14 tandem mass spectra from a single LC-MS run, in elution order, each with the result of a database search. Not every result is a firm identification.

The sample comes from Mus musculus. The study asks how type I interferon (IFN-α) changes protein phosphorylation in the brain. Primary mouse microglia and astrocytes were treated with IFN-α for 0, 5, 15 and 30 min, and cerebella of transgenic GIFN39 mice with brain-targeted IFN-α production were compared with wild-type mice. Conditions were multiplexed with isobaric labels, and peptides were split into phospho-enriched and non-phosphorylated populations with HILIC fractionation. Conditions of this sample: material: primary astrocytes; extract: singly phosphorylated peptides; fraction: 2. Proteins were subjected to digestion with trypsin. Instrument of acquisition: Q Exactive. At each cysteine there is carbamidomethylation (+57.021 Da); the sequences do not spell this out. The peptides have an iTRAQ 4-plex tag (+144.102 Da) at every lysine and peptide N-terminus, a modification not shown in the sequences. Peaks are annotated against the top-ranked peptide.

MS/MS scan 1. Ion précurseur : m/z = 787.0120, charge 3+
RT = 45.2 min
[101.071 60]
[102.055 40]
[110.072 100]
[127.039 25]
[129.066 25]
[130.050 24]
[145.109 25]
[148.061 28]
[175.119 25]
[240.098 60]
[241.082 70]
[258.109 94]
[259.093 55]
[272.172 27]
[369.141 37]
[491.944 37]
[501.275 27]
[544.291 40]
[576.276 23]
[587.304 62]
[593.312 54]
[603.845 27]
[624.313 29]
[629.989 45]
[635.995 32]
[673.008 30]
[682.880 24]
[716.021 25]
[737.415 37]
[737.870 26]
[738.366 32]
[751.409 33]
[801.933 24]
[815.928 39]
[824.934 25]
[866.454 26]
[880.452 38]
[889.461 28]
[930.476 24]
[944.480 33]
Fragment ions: y1 +E = 148.061 | y1-H2O = 130.050 | y2-H2O = 258.109 | y2-NH3 = 259.093 | imm(Q) = 101.071 | imm(E) = 102.055 | imm(H) = 110.072 | tag ion = 145.109
Match: S[Phospho]QVVRS[Phospho]RTPSASHEEQQE 10% / S[Phospho]QVVRSRT[Phospho]PSASHEEQQE 10% / S[Phospho]QVVRSRTPSAS[Phospho]HEEQQE 5% / SQVVRSRT[Phospho]PSAS[Phospho]HEEQQE 5% / another sequence or form 70%

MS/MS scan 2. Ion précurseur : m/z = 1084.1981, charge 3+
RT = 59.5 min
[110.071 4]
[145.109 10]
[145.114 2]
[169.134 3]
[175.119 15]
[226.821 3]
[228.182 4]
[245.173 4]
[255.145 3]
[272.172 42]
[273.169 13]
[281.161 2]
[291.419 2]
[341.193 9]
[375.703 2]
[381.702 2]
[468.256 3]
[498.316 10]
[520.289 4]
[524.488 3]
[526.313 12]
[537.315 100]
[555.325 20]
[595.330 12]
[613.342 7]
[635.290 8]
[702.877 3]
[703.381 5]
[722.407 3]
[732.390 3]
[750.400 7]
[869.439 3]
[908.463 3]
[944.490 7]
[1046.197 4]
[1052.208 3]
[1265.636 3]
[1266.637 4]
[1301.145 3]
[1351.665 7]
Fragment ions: y1 +R = 175.119 | y2 +P = 272.172 | y5 +PVS[Phospho] = 635.290 | b1 +Q = 273.169 | b4 +GPV = 526.313 | b5 +S = 613.342 | b6 +H = 750.400 | b6++ = 375.703 | b8 +SA = 908.463 | b11 +TQQ = 1265.636 | y2-NH3 = 255.145 | y3-H3PO4 = 341.193 | y5-H3PO4 = 537.315 | y11-H3PO4++ = 702.877 | y16-H3PO4++ = 944.490 | b5-H2O = 595.330 | b6-H2O = 732.390 | a1 = 245.173 | a4 = 498.316 | a6 = 722.407 | imm(H) = 110.071 | tag ion = 145.109 | y11-H3PO4++ isotope = 703.381 | b11 isotope = 1266.637
Match: QGPVSHSATQQPVTADKQQSHDPVS[Phospho]PR 90%

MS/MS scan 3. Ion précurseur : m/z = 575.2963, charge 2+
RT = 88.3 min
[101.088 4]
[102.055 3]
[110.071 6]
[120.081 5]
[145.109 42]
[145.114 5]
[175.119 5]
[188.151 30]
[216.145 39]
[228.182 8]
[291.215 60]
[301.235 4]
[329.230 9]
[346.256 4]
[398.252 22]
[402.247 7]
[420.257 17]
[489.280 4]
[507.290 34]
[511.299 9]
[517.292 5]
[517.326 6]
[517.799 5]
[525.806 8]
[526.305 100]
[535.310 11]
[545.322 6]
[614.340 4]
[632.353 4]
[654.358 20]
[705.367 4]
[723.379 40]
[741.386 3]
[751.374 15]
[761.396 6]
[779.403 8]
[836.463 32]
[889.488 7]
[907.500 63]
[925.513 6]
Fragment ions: y1 +K = 291.215 | y2 +E = 420.257 | y3 +S = 507.290 | y4 +F = 654.358 | b1 +A = 216.145 | b2 +L = 329.230 | y2-H2O = 402.247 | y3-H2O = 489.280 | y5-H3PO4 = 723.379 | y6-H3PO4 = 836.463 | b3-H3PO4 = 398.252 | b4-H3PO4 = 545.322 | b5-H3PO4 = 632.353 | b6-H3PO4 = 761.396 | a1 = 188.151 | a2 = 301.235 | precursor-H3PO4++ = 526.305 | imm(E) = 102.055 | imm(F) = 120.081 | tag ion = 145.109
Match: ALS[Phospho]FSEK 99%

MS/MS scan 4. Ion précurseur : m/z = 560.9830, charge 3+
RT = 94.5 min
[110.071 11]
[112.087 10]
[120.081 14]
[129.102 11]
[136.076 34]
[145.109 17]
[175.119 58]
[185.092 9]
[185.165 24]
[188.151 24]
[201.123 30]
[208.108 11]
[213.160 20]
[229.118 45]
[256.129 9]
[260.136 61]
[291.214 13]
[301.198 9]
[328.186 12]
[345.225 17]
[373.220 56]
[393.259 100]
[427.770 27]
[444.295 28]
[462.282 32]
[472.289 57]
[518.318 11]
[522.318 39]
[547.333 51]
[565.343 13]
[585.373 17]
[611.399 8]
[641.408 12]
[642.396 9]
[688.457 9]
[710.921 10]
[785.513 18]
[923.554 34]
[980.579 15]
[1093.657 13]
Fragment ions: y1 +R = 175.119 | y4 +QLK = 688.457 | y5 +P = 785.513 | y5++ = 393.259 | b1 +D = 260.136 | b2 +L = 373.220 | b3 +V = 472.289 | b4 +L = 585.373 | b5 +G = 642.396 | y6-H3PO4++ = 427.770 | a2 = 345.225 | a3 = 444.295 | int(LV-CO) = 185.165 | int(LV) = 213.160 | int(PQLK) = 611.399 | imm(R-NH3) = 112.087 | tag ion = 145.109
Match: DLVLGSS[Phospho]PQLKR 98%

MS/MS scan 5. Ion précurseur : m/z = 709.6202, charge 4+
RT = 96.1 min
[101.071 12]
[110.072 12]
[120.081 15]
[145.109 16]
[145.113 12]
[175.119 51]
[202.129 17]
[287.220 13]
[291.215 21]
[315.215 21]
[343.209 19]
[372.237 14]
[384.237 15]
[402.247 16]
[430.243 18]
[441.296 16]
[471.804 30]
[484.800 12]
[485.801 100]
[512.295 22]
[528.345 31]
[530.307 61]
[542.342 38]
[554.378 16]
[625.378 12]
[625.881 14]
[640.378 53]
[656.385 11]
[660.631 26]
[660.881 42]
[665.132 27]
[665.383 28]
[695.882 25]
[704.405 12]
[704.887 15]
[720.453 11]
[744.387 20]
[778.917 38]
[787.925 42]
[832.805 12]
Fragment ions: y1 +R = 175.119 | y3 +PA = 343.209 | y4 +S = 430.243 | y6 +PL = 640.378 | b1 +G = 202.129 | b2 +L = 315.215 | b3 +S = 402.247 | b4 +Q = 530.307 | b7++ +PAK = 485.801 | b8++ +L = 542.342 | y13-H3PO4++ = 695.882 | b3-H2O = 384.237 | b4-H2O = 512.295 | b10-H3PO4++ = 625.378 | a2 = 287.220 | int(PAK) = 441.296 | int(PAKL) = 554.378 | imm(Q) = 101.071 | tag ion = 145.109 | b10-H3PO4++ isotope = 625.881
Match: GLSQPAKLPS[Phospho]PAQTQRS[Phospho]PLSPAR 90% / GLSQPAKLPS[Phospho]PAQT[Phospho]QRSPLSPAR 10%

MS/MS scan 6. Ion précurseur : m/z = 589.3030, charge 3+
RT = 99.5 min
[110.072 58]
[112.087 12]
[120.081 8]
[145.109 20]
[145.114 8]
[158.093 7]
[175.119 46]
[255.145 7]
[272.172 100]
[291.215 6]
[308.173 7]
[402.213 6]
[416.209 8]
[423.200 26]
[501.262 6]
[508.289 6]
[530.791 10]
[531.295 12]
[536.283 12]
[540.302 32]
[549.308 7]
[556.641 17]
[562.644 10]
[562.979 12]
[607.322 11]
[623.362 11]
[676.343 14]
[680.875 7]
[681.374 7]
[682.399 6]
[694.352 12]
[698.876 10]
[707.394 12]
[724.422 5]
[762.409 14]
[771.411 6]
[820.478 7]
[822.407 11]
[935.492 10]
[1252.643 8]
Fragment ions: y1 +R = 175.119 | y2 +P = 272.172 | y7 = 822.407 | y8 +L = 935.492 | b1 +Y = 308.173 | b2 +D = 423.200 | b3 +L = 536.283 | b4 +A = 607.322 | b5 +S = 694.352 | b6++ +H = 416.209 | b8++ +LG = 501.262 | y1-NH3 = 158.093 | y2-NH3 = 255.145 | y7-H3PO4 = 724.422 | y12-H3PO4++ = 623.362 | y13-H3PO4++ = 680.875 | b5-H2O = 676.343 | b12-H3PO4++ = 698.876 | a3 = 508.289 | precursor-H3PO4+++ = 556.641 | imm(H) = 110.072 | imm(R-NH3) = 112.087 | tag ion = 145.109 | y13-H3PO4++ isotope = 681.374
Match: YDLASHLGIRGS[Phospho]PR 99%

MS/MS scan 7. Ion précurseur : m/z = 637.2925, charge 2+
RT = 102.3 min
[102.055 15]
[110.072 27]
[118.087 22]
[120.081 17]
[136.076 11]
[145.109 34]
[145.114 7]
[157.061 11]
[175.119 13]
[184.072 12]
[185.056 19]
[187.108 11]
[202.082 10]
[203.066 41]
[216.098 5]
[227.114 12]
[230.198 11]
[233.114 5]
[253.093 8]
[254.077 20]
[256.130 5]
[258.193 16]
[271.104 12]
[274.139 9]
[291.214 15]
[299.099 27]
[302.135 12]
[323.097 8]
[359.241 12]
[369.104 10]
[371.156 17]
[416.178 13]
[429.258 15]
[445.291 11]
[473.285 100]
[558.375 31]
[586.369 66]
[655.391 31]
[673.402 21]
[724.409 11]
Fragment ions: y1 +V = 118.087 | y2 +D = 233.114 | b1 +L = 258.193 | b2 +T = 359.241 | b3 +N = 473.285 | b4 +L = 586.369 | b5 +S = 673.402 | y3-H3PO4 = 302.135 | y4-H3PO4 = 416.178 | b5-H2O = 655.391 | a1 = 230.198 | a3 = 445.291 | a4 = 558.375 | int(SN-H2O) = 184.072 | int(SN) = 202.082 | int(TN) = 216.098 | tag ion = 145.109
Match: LTNLSSNS[Phospho]DV 65% / LTNLSS[Phospho]NSDV 30%

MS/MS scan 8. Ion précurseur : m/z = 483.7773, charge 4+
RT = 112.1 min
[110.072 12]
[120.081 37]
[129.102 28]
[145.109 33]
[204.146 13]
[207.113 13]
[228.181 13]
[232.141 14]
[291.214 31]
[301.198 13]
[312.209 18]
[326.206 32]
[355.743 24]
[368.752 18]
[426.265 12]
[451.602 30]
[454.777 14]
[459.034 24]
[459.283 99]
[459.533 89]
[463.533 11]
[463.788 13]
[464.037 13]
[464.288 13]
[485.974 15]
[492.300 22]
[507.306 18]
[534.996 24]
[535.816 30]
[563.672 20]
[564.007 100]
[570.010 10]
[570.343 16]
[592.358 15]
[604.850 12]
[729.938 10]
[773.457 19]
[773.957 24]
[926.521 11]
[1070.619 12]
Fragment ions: y1 +K = 291.214 | y3++ +FK = 355.743 | b1 +S = 232.141 | b3++ +FK = 326.206 | b5++ +LS = 426.265 | b6++ +G = 454.777 | y5-H3PO4++ = 463.788 | y6-H3PO4++ = 492.300 | y7-H3PO4 = 1070.619 | y7-H3PO4++ = 535.816 | y8-H3PO4++ = 592.358 | a1 = 204.146 | precursor-H3PO4++++ = 459.283 | imm(F) = 120.081 | tag ion = 145.109 | precursor-H3PO4++++ isotope = 459.533 | y5-H3PO4++ isotope = 464.288
Match: SFKLSGFS[Phospho]FKK 99%

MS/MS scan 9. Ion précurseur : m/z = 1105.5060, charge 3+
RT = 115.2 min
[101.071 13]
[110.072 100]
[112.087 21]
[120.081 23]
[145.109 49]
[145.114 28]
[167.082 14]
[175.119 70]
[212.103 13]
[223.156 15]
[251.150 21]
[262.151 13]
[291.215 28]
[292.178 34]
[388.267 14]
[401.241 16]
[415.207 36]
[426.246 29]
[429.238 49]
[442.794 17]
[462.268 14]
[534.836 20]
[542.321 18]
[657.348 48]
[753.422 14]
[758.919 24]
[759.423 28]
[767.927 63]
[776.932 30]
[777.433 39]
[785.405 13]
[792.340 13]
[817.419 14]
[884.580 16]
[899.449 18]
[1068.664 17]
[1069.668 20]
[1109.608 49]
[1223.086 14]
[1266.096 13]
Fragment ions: y1 +R = 175.119 | y2 +S = 262.151 | y4 +SL = 462.268 | y10 = 1109.608 | b1 +F = 292.178 | b2 +H = 429.238 | b3 +L = 542.321 | b4 +D = 657.348 | b5 +Q = 785.405 | b6 +N = 899.449 | y14-H3PO4++ = 767.927 | a2 = 401.241 | int(HL-CO) = 223.156 | int(HL) = 251.150 | imm(Q) = 101.071 | imm(H) = 110.072 | imm(R-NH3) = 112.087 | imm(F) = 120.081 | tag ion = 145.109
Match: FHLDQNMGS[Phospho]SEPDLRSS[Phospho]PVNSHLSLSR 40% / FHLDQNMGSS[Phospho]EPDLRSS[Phospho]PVNSHLSLSR 35% / FHLDQNMGS[Phospho]SEPDLRS[Phospho]SPVNSHLSLSR 5% / FHLDQNMGSS[Phospho]EPDLRS[Phospho]SPVNSHLSLSR 5% / another sequence or form 15%

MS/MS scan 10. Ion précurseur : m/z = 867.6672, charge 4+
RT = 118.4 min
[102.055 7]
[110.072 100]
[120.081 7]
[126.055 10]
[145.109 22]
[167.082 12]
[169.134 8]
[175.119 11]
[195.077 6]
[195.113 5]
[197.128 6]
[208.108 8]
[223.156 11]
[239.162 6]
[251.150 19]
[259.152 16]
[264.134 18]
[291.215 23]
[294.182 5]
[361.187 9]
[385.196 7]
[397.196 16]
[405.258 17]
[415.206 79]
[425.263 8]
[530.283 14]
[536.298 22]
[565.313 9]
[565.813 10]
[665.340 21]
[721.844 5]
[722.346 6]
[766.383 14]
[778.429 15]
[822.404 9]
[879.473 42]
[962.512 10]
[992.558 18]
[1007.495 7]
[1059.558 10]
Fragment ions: y1 +K = 291.215 | y2 +N = 405.258 | y3 +M = 536.298 | y4 +E = 665.340 | y5 +I = 778.429 | y6 +T = 879.473 | y7 +L = 992.558 | y8++ +H = 565.313 | b1 +N = 259.152 | b3-H3PO4 = 415.206 | int(PP) = 195.113 | int(IH-CO) = 223.156 | int(IH) = 251.150 | imm(E) = 102.055 | imm(H) = 110.072 | tag ion = 145.109 | y8++ isotope = 565.813
Match: NSS[Phospho]PPPS[Phospho]PNKNNNAVDSGIHLTIEMNK 60% / NSS[Phospho]PPPSPNKNNNAVDS[Phospho]GIHLTIEMNK 15% / NS[Phospho]SPPPS[Phospho]PNKNNNAVDSGIHLTIEMNK 10% / another sequence or form 15%

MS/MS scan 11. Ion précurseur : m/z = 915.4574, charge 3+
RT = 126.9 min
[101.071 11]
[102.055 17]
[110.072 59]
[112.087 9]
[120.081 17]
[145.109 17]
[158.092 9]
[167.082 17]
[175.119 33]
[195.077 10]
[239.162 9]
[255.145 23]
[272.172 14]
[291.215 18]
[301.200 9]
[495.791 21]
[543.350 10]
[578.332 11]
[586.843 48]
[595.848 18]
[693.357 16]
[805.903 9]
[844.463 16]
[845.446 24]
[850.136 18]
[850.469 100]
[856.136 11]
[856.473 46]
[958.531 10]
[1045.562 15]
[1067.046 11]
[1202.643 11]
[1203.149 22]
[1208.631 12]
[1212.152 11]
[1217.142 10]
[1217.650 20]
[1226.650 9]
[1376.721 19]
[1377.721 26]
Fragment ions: y1 +R = 175.119 | y2 +P = 272.172 | y9 = 845.446 | y10 +L = 958.531 | y11 +S = 1045.562 | y12 +Y = 1208.631 | y14 +PA = 1376.721 | y1-NH3 = 158.092 | y2-NH3 = 255.145 | b3-H3PO4 = 543.350 | b7-H3PO4++ = 495.791 | imm(R-NH3) = 112.087 | imm(F) = 120.081 | tag ion = 145.109 | y14 isotope = 1377.721
Match: KGS[Phospho]FSGRLS[Phospho]PAYSLGSLTGASPR 65% / KGSFS[Phospho]GRLS[Phospho]PAYSLGSLTGASPR 20% / another sequence or form 15%

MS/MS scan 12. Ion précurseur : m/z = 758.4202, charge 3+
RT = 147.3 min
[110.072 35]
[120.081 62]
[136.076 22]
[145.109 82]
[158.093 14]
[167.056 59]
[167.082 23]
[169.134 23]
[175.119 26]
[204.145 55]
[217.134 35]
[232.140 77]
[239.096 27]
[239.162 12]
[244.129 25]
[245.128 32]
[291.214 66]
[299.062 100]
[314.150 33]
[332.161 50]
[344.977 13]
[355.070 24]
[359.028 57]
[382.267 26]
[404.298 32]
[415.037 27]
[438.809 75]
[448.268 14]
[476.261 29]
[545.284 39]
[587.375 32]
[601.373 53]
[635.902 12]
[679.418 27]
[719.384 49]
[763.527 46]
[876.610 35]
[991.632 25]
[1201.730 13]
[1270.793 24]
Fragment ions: y1 +K = 291.214 | y2 +I = 404.298 | y4 +SK = 763.527 | y4++ = 382.267 | y5 +L = 876.610 | y5++ = 438.809 | y6 +D = 991.632 | b1 +S = 232.140 | b3 +PF = 476.261 | b6 +SVG = 719.384 | y8-H3PO4++ = 587.375 | y9-H3PO4 = 1270.793 | y9-H3PO4++ = 635.902 | y10-H3PO4++ = 679.418 | b4-H2O = 545.284 | a1 = 204.145 | a3 = 448.268 | int(PF-CO) = 217.134 | int(SVG) = 244.129 | int(PF) = 245.128 | int(PFS-H2O) = 314.150 | int(PFS) = 332.161 | imm(F) = 120.081 | tag ion = 145.109
Match: SPFSVGVSPS[Phospho]LDLSKIK 95% / SPFSVGVS[Phospho]PSLDLSKIK 5%

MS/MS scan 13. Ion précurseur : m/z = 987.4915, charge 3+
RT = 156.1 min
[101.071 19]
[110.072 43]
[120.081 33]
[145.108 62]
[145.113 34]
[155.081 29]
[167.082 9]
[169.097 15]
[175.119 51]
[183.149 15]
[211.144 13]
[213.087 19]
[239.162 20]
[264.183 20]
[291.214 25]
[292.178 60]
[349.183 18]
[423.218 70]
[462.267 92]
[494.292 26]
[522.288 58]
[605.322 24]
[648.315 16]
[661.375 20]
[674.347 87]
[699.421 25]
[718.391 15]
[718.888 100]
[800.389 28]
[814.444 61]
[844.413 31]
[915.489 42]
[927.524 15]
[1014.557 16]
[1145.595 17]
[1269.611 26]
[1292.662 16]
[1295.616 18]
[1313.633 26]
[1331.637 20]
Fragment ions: y1 +R = 175.119 | y3 +SS = 349.183 | y4 +L = 462.267 | y6 +PD = 674.347 | b1 +F = 292.178 | b2 +M = 423.218 | b3 +V = 522.288 | b9++ = 661.375 | b10++ +D = 718.888 | y8-H3PO4 = 844.413 | y13-H3PO4 = 1313.633 | b4-H2O = 605.322 | a1 = 264.183 | a3 = 494.292 | int(PG) = 155.081 | int(IP-CO) = 183.149 | int(IP) = 211.144 | int(PD) = 213.087 | int(PTKID) = 699.421 | int(PTKIDD) = 814.444 | imm(F) = 120.081 | tag ion = 145.108
Match: FMVTPTKIDDIPGLSDTS[Phospho]PDLSSR 80% / FMVTPTKIDDIPGLSDT[Phospho]SPDLSSR 10%

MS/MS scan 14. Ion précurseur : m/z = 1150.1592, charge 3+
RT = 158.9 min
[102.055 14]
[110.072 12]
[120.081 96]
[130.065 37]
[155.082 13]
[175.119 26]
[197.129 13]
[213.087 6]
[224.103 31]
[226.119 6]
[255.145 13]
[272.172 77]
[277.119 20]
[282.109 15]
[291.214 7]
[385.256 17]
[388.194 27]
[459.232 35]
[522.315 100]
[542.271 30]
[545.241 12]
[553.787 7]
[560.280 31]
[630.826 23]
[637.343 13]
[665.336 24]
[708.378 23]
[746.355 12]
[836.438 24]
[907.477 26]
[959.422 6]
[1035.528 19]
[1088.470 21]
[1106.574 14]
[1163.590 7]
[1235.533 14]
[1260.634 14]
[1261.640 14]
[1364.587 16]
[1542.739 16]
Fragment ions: y1 +R = 175.119 | y2 +P = 272.172 | y3 +L = 385.256 | y4 +H = 522.315 | y5 +D = 637.343 | y6 +A = 708.378 | y7 +Q = 836.438 | y8 +A = 907.477 | y9 +Q = 1035.528 | y10 +A = 1106.574 | y10++ = 553.787 | y11 +G = 1163.590 | y12 +P = 1260.634 | y12++ = 630.826 | b3 +GGE = 388.194 | b4 +A = 459.232 | b5 +T = 560.280 | b6 +W = 746.355 | y2-NH3 = 255.145 | y13-H3PO4++ = 665.336 | b5-H2O = 542.271 | b10-H3PO4 = 1088.470 | b12-H3PO4 = 1364.587 | int(PG) = 155.082 | int(PD) = 213.087 | int(PGA) = 226.119 | int(EF) = 277.119 | imm(E) = 102.055 | imm(H) = 110.072 | imm(F) = 120.081 | y12 isotope = 1261.640
Match: GGEATWS[Phospho]GSEFEISFPDS[Phospho]PGAQAQADHLPR 60% / GGEATWSGS[Phospho]EFEISFPDS[Phospho]PGAQAQADHLPR 35%